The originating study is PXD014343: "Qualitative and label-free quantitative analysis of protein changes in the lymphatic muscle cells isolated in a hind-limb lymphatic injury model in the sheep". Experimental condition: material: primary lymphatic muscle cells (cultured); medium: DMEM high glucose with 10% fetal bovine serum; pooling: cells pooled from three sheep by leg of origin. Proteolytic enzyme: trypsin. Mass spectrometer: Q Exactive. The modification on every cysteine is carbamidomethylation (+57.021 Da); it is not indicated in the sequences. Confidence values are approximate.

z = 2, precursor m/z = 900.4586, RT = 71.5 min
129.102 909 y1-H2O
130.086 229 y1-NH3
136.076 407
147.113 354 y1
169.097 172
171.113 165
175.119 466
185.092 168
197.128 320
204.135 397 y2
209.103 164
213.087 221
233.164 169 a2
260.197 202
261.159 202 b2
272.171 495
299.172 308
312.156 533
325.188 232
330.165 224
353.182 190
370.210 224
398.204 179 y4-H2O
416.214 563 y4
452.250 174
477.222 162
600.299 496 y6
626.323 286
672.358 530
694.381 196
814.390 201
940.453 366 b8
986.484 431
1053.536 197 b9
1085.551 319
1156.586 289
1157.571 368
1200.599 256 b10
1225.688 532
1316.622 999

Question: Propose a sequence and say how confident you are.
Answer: FLLDHQGELFPSPDGK (confidence 90%)
Looks chimeric with: AVQALCAVYEHWVPR/2 at m/z 899.96, with b2 at 171.113, y1 at 175.119, y2 at 272.171, b3 at 299.172, b4 at 370.210, y5 at 694.381, y7 at 986.484, y8 at 1085.551, y9 at 1156.586, y10 at 1316.622